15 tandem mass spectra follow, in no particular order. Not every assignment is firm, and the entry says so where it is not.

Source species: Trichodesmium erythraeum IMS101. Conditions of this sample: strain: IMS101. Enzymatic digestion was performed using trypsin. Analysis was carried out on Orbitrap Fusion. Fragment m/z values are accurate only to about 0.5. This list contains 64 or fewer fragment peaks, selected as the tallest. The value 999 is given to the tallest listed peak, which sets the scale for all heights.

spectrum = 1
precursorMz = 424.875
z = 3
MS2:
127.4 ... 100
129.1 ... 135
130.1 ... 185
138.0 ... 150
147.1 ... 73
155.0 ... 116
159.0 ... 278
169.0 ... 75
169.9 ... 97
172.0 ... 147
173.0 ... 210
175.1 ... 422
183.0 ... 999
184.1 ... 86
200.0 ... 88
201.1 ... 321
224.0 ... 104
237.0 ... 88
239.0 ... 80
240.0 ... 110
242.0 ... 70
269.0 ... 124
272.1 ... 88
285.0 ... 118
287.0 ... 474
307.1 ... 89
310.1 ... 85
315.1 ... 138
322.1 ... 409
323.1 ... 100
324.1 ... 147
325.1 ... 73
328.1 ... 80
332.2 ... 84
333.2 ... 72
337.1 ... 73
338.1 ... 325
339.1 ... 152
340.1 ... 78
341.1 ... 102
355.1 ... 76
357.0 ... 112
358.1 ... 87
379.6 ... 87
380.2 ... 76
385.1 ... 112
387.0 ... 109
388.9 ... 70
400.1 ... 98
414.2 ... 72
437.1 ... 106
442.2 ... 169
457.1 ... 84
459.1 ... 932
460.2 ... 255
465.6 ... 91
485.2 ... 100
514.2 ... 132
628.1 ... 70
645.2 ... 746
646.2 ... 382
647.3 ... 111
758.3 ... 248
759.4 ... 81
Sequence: EVNGN[+0.9840]LWHFR
Estimated confidence: likely, 75%
Close rivals: EVN[+0.9840]GNLWHFR (long shot, 10%)
Fragment assignments for the leading candidate:
459.1	y3
645.2	y4
175.1	y1
322.1	y2
646.2	y4 13C
201.1	a2
159.0	imm(W)
460.2	y3 13C
758.3	y5
442.2	y3-NH3
315.1	a3 or b6++
437.1	y6++
400.1	b4
465.6	y7++
379.6	y5++
759.4	y5 13C

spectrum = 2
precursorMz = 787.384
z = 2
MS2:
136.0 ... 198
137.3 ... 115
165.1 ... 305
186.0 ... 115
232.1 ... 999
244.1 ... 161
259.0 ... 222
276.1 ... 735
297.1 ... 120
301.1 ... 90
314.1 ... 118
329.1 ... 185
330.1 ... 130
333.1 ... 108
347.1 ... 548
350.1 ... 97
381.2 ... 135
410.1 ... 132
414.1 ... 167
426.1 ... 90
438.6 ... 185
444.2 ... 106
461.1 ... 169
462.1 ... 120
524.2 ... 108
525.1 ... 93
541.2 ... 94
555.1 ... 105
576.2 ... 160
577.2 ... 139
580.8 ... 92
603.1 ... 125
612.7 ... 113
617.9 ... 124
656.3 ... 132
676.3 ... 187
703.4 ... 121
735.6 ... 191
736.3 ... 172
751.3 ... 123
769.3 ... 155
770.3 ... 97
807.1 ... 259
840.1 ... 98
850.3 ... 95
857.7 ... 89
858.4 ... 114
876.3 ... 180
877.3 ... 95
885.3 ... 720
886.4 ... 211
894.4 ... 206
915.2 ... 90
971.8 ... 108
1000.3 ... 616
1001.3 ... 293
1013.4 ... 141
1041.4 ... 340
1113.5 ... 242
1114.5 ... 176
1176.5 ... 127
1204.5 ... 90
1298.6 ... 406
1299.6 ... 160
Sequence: FQGQIDVPLNDN[+0.9840]GR
Estimated confidence: near certain, 99%
Fragment assignments:
232.1	y2
276.1	b2
885.3	y8
1000.3	y9
347.1	y3
1298.6	y12
1001.3	y9 13C
1113.5	y10
259.0	b2-NH3
886.4	y8 13C
329.1	y3-H2O
1114.5	y10 13C
461.1	b4
576.2	y5
1299.6	y12 13C
769.3	y7-NH3
333.1	b3
444.2	b4-NH3 or y4-H2O
770.3	y7-NH3 13C

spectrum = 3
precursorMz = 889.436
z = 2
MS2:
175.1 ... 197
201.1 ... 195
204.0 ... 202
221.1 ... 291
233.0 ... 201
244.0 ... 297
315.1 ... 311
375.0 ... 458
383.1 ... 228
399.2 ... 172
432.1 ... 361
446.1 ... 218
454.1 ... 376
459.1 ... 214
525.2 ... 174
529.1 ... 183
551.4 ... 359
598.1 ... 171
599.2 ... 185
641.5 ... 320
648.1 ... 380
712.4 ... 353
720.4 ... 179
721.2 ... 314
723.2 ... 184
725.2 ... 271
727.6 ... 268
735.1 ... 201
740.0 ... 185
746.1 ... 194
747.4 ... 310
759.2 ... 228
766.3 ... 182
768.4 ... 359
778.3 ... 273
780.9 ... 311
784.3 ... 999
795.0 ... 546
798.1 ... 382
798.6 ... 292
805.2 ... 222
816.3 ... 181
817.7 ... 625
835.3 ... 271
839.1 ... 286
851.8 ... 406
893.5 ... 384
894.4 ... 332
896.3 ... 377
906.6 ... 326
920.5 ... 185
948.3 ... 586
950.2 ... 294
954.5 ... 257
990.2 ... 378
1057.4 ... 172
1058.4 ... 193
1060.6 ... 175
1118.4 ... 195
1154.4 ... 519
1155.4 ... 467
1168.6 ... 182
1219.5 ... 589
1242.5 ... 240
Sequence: MQDAITAVINSSDVQ[+0.9840]GK
Estimated confidence: likely, 75%
Close rivals: MQDAITAVIN[+0.9840]SSDVQGK (long shot, 20%)
Fragment assignments for the leading candidate:
1219.5	y12
948.3	y9
375.0	b3
432.1	y4
721.2	y7
315.1	y3-H2O
835.3	y8
446.1	b4
204.0	y2
1118.4	y11
1057.4	b10

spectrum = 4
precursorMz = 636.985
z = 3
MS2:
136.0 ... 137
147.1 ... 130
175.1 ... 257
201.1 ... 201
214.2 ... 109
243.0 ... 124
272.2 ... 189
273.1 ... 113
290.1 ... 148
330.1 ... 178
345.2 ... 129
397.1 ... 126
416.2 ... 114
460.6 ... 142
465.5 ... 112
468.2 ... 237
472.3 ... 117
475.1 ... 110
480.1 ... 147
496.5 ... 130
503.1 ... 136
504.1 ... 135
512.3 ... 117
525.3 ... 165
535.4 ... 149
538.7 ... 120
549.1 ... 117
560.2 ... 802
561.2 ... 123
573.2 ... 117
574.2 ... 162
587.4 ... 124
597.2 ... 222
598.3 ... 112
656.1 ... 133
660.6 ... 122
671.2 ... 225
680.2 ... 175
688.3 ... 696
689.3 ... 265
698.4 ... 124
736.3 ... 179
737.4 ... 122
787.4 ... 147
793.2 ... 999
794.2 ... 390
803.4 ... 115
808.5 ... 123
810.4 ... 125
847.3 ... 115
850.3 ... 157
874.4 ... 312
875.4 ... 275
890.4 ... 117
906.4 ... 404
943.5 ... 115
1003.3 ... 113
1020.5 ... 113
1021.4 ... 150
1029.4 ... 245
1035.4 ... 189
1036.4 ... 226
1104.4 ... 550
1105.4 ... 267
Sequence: RYPSSSDLESVQGSLQR
Estimated confidence: near certain, 99%
Fragment assignments:
793.2	b7
560.2	y5
688.3	y6
1104.4	b10-H2O
906.4	b8
794.2	b7 13C
874.4	y8
1105.4	b10-H2O 13C
689.3	y6 13C
175.1	y1
671.2	y6-NH3
1035.4	b9
574.2	b5-NH3
787.4	y7
136.0	imm(Y)
503.1	y4
397.1	b7++
561.2	y5 13C
573.2	b5-H2O
416.2	y3

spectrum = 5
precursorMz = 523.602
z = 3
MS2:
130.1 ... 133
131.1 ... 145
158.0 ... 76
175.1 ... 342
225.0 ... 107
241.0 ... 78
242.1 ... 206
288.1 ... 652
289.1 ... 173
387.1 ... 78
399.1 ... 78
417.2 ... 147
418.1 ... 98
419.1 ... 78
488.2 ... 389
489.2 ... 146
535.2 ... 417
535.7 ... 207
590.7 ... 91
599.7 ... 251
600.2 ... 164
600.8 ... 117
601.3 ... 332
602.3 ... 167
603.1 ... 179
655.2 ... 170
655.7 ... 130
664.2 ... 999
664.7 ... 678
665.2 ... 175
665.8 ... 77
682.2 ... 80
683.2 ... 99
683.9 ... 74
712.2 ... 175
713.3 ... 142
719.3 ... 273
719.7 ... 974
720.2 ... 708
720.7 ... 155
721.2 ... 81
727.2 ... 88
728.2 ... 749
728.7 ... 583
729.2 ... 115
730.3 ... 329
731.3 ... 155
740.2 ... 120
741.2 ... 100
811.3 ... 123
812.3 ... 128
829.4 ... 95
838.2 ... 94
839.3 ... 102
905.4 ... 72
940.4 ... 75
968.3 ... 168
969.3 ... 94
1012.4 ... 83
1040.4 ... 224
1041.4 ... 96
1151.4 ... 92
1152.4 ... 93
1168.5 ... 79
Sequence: LQEEFAVELAELR with a sodium ion in place of a proton (+21.982 Da); the site is not settled
Estimated confidence: very likely, 90%
Fragment assignments:
664.2	y11++
728.2	y12++
288.1	y2
488.2	y4
175.1	y1
601.3	y5
730.3	y6
719.3	y12-H2O++
599.7	y10++
242.1	b2
968.3	b8
602.3	y5 13C
731.3	y6 13C
417.2	y3
489.2	y4 13C
740.2	b6
225.0	b2-NH3
839.3	b7
829.4	y7
969.3	b8 13C
1152.4	b10
590.7	y10-H2O++
399.1	y3-H2O
158.0	y1-NH3
940.4	a8

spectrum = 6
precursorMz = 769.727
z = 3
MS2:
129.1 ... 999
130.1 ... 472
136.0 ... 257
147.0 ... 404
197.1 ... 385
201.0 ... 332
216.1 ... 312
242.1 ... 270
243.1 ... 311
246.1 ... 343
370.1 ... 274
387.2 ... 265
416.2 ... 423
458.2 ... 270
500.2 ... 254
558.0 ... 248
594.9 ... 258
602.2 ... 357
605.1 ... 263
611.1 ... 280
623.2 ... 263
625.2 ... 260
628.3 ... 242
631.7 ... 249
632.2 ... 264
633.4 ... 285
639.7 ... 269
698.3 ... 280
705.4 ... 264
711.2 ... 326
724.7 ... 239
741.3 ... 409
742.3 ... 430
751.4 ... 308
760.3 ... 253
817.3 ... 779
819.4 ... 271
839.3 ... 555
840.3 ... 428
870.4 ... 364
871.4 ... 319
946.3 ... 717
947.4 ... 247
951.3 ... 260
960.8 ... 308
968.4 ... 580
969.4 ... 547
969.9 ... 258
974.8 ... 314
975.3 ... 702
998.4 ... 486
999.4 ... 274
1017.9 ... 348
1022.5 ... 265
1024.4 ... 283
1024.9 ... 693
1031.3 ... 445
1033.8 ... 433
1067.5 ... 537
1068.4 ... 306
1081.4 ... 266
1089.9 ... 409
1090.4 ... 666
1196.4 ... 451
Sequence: KLQEELEQLEVEGSAGEGLVK and a sodium ion in place of a proton (+21.982 Da), position not fixed by the fragments
Estimated confidence: very likely, 90%
Fragment assignments:
817.3	y9
946.3	b17++
975.3	b18++
1090.4	y20++
968.4	y10
1067.5	y11
998.4	b8
1196.4	y12
1031.3	b19++
1033.8	y19++
416.2	y4
741.3	b6
147.0	y1
870.4	b7
602.2	y6
246.1	y2
1068.4	y11 13C
1024.4	y19-H2O++
611.1	b5-NH3
999.4	b8 13C
370.1	b3
242.1	b2
1022.5	b19-H2O++
951.3	y10-NH3
969.9	y18++
500.2	b8++
760.3	y8
628.3	b5

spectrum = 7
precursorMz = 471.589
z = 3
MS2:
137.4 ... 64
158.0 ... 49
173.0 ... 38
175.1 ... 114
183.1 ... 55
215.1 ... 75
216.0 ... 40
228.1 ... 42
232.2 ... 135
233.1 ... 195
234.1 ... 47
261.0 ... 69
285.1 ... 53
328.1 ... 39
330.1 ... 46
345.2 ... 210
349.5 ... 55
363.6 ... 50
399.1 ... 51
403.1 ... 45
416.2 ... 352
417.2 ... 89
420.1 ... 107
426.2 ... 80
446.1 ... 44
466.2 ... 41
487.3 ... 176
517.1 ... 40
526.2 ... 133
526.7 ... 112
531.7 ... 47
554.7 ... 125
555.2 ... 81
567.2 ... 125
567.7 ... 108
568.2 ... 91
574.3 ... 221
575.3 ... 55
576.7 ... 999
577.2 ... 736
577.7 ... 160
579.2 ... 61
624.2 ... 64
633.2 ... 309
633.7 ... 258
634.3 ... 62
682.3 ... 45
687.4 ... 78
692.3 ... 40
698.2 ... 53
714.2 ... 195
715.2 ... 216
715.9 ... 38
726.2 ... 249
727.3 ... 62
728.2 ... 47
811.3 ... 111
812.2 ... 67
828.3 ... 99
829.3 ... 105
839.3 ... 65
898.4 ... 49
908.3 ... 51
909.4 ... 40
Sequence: FLTNVELSAALGR with a sodium ion in place of a proton (+21.982 Da); the site is not settled
Estimated confidence: very likely, 90%
Fragment assignments:
576.7	y11++
416.2	y4
633.2	y12++
726.2	b6
574.3	y6
345.2	y3
233.1	a2
487.3	y5
232.2	y2
526.2	y10++
175.1	y1
567.7	y11-H2O++
420.1	b7++ or y8++
417.2	y4 13C
687.4	y7
215.1	y2-NH3
261.0	b2
839.3	b7
727.3	b6 13C
399.1	y4-NH3
363.6	b6++
158.0	y1-NH3
328.1	y3-NH3
173.0	y3++

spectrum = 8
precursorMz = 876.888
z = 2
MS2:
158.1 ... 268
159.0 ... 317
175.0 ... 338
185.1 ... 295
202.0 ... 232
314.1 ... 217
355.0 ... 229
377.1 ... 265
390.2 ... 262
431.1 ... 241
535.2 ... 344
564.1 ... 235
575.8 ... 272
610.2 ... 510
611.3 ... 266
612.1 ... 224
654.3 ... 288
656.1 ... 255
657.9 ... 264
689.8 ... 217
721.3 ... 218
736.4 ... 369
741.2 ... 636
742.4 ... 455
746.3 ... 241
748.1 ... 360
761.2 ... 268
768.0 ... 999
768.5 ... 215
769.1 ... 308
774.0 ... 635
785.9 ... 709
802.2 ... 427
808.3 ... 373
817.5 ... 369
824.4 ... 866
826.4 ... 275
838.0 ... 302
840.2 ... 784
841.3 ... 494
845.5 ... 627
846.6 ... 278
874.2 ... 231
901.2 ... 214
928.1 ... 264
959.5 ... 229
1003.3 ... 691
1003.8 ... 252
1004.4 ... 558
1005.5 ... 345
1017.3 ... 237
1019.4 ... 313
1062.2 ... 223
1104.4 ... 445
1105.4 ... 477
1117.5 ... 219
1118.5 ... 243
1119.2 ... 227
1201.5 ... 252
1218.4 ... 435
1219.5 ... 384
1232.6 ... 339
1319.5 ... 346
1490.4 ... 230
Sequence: SADNFNTYVMNTYGR
Estimated confidence: near certain, 99%
Fragment assignments:
840.2	y7
1003.3	y8
741.2	y6
610.2	y5
841.3	y7 13C
1104.4	y9
1218.4	y10
1219.5	y10 13C
535.2	b5
175.0	y1
159.0	b2
158.1	y1-NH3
611.3	y5 13C
377.1	y3-H2O
1201.5	y10-NH3

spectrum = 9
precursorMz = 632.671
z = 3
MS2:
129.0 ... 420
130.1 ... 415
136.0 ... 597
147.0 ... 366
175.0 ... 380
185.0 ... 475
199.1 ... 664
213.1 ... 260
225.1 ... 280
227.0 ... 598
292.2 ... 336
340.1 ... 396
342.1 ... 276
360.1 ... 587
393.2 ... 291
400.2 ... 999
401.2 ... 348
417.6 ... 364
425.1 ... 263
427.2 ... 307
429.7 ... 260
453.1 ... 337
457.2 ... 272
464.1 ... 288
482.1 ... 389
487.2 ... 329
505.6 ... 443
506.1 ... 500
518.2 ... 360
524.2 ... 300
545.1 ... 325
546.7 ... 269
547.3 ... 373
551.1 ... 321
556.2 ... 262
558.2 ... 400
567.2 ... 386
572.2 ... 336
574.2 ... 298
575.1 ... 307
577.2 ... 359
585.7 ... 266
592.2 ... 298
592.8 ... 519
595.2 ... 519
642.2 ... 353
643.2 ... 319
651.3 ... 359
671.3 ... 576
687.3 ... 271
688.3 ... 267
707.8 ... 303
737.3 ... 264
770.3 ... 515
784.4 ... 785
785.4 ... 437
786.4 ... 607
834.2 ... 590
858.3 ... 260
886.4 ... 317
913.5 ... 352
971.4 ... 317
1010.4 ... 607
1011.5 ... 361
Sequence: AAN[+0.9840]SHLPGHPELGLTPGVK
Estimated confidence: very likely, 95%
Fragment assignments:
400.2	y4
784.4	y8
1010.4	y10
671.3	y7
595.2	b6
506.1	y10++
785.4	y8 13C
129.0	y1-H2O
482.1	b5
147.0	y1
1011.5	y10 13C
518.2	y15+++
651.3	y13++
913.5	y9
401.2	y4 13C
886.4	b9
707.8	y14++
574.2	y11++
393.2	y8++
464.1	b5-H2O
457.2	y9++
585.7	y17+++
858.3	a9

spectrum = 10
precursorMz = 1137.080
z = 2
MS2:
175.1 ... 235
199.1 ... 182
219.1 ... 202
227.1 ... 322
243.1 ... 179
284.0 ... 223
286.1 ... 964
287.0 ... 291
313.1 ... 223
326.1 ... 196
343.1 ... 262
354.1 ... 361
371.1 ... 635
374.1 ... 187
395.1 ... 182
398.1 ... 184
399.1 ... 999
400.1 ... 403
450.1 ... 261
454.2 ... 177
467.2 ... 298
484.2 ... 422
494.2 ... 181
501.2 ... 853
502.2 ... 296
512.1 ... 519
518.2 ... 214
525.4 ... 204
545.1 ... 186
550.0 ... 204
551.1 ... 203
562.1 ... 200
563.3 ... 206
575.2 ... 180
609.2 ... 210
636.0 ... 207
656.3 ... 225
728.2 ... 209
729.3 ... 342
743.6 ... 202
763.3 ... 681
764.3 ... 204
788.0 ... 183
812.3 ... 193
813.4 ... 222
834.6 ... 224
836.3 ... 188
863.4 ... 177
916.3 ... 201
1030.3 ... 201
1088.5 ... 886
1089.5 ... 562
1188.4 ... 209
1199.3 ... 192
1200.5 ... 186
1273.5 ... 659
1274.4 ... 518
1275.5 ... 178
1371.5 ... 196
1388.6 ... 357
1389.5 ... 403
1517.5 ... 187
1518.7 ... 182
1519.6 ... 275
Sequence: LGDILLMEN[+0.9840]GQPLDFDLAAAR
Estimated confidence: likely, 80%
Close rivals: LGDILLMENGQ[+0.9840]PLDFDLAAAR (long shot, 5%)
Fragment assignments for the leading candidate:
399.1	b4
286.1	b3
1088.5	y10
501.2	y5
763.3	y7
1273.5	y12
371.1	a4 or y4-NH3
1089.5	y10 13C
512.1	b5
1274.4	y12 13C
484.2	y5-NH3 or a5
1388.6	y13
502.2	y5 13C
175.1	y1
764.3	y7 13C
1371.5	y13-NH3
494.2	b5-H2O

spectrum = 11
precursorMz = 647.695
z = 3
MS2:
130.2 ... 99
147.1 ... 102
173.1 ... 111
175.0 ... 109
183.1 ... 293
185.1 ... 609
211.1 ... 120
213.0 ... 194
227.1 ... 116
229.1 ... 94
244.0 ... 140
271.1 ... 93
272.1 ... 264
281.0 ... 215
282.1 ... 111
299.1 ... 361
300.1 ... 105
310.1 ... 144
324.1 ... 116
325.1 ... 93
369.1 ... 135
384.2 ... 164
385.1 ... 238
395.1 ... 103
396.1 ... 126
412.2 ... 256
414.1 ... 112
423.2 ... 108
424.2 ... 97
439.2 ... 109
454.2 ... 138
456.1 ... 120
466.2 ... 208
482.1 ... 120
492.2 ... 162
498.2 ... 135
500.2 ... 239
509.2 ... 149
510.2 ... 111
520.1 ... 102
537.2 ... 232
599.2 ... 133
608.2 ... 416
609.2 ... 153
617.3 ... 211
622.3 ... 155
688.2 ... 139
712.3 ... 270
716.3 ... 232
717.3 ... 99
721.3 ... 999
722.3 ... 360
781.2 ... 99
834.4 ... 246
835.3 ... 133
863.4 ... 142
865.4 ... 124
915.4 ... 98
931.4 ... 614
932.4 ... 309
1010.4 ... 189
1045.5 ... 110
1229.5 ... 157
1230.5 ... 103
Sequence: LVN[+0.9840]GVLDPSNPILANIYK
Estimated confidence: very likely, 95%
Fragment assignments:
721.3	y6
931.4	y8
185.1	a2
608.2	y5
299.1	b6++
722.3	y6 13C
932.4	y8 13C
712.3	b7
834.4	y7
385.1	b4
537.2	y4
466.2	y8++ or b5-H2O
213.0	b2
1010.4	b10
1229.5	y11
609.2	y5 13C
310.1	y2
835.3	y7 13C
865.4	y16++
1045.5	y9
423.2	y3
1230.5	y11 13C
147.1	y1
520.1	y4-NH3

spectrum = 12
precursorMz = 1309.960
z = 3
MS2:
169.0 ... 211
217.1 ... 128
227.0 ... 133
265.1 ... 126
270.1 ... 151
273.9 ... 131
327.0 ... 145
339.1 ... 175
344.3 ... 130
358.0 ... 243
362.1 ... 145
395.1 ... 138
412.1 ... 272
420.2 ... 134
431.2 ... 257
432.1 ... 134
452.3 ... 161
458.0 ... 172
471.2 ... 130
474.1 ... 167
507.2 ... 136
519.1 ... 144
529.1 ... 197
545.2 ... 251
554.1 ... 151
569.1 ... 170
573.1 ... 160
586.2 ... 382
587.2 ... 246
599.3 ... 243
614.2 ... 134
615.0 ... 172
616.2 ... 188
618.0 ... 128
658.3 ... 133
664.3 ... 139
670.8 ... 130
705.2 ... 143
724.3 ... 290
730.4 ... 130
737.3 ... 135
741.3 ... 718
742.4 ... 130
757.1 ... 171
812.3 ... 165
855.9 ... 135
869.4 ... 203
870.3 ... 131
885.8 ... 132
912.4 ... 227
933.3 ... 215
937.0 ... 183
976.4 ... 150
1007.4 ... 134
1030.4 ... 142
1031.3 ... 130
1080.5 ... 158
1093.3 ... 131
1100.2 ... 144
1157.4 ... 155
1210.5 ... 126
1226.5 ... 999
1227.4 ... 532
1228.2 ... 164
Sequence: GASGVFYC[+57.0215]LSPSC[+57.0215]LASSPIFDGGVASLPMEGAPVNHFK picked at isotope +1
Estimated confidence: very likely, 90%
Fragment assignments:
1226.5	y11 or b12
741.3	y6
724.3	y6-NH3
431.2	y3
545.2	y4
869.4	y8
812.3	y7
664.3	b7-H2O
855.9	y17++
870.3	y8 13C
742.4	y6 13C

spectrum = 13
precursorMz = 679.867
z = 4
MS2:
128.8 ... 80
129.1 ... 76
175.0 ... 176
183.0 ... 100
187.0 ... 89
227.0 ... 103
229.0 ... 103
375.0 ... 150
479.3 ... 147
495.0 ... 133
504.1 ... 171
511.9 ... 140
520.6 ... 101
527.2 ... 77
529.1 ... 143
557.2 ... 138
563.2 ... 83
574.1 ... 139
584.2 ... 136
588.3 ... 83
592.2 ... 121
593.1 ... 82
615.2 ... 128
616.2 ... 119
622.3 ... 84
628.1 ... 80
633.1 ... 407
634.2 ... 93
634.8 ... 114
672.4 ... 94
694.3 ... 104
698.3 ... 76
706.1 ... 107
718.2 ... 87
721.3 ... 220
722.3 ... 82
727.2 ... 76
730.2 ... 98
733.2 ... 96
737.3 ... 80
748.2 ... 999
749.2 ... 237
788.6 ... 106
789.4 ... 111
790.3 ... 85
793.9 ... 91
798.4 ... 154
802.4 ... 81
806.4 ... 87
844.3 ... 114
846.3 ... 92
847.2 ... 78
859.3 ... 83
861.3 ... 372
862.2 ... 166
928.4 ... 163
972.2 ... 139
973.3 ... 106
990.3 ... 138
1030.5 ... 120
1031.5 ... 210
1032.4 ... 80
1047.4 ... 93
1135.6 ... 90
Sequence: LLN[+0.9840]HLEPLVKPGVTTLELDEEAER
Estimated confidence: very likely, 95%
Fragment assignments:
748.2	y6
633.1	y5
861.3	y7
749.2	y6 13C
721.3	b6
175.0	y1
504.1	y4
862.2	y7 13C
928.4	b17++
798.4	b15-H2O++
375.0	y3
479.3	b4
990.3	y8
615.2	y5-H2O
592.2	b5
1030.5	b9
844.3	y15++ or y7-NH3
227.0	b2
730.2	y6-H2O
634.2	y5 13C
722.3	b6 13C
698.3	b13-NH3++

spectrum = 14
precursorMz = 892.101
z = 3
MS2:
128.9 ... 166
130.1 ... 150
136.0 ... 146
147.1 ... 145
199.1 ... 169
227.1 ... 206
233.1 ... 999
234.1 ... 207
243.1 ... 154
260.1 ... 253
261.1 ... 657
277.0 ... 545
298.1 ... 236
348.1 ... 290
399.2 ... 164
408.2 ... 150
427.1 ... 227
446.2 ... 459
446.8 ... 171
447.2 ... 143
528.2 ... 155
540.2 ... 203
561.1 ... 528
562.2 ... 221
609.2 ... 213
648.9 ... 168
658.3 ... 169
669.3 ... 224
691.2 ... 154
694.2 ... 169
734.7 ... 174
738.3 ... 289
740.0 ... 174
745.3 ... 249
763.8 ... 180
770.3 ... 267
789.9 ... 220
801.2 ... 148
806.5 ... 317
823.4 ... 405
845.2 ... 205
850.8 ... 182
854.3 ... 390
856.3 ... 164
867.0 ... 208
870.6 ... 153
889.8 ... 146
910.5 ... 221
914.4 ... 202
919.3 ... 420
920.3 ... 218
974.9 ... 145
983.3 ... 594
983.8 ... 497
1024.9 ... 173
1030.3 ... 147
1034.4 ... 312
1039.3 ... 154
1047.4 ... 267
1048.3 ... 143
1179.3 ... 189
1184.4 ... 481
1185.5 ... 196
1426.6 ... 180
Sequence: FLFEATPEAELEIHQTQEN[+0.9840]GEIK
Estimated confidence: very likely, 95%
Fragment assignments:
233.1	a2
261.1	b2
983.3	y17++
561.1	y5
1184.4	y10
446.2	y4
919.3	y8
806.5	b7
1034.4	y18++
770.3	y13++
1047.4	y9
260.1	y2
562.2	y5 13C
920.3	y8 13C
1185.5	y10 13C
1426.6	y12
1024.9	y18-H2O++
243.1	b2-H2O or y2-NH3
691.2	b6-H2O
870.6	y15++
408.2	b3
801.2	y7-NH3
1030.3	y9-NH3
147.1	y1
1048.3	y9 13C

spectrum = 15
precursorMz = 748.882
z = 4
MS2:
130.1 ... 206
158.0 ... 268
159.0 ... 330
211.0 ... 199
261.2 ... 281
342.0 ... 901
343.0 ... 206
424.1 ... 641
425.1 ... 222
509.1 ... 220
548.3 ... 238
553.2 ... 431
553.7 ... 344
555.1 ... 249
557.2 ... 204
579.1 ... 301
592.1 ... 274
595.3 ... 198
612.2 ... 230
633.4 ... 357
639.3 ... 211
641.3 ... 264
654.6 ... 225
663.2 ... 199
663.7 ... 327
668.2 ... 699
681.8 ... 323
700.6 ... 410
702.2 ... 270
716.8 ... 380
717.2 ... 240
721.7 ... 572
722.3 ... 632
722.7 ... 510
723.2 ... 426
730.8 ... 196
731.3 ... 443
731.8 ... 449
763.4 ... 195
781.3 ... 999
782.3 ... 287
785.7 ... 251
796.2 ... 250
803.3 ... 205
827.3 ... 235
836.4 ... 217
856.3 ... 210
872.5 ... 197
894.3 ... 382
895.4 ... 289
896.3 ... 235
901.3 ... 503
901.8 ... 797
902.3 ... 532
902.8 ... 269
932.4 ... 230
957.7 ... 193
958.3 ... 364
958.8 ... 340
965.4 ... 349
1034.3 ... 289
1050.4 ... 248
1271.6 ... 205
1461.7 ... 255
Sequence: LPNTHLVMHGSSSVPEDLLAIIN[+0.9840]EYGGK
Estimated confidence: very likely, 95%
Fragment assignments:
781.3	y7
901.8	b17++
668.2	y6
424.1	y4
721.7	b14-H2O++
731.3	b14++
553.2	y5
700.6	b20+++
894.3	y8
958.3	b18++
965.4	y9
681.8	b13++
782.3	y7 13C
1050.4	b20++
425.1	y4 13C
211.0	b2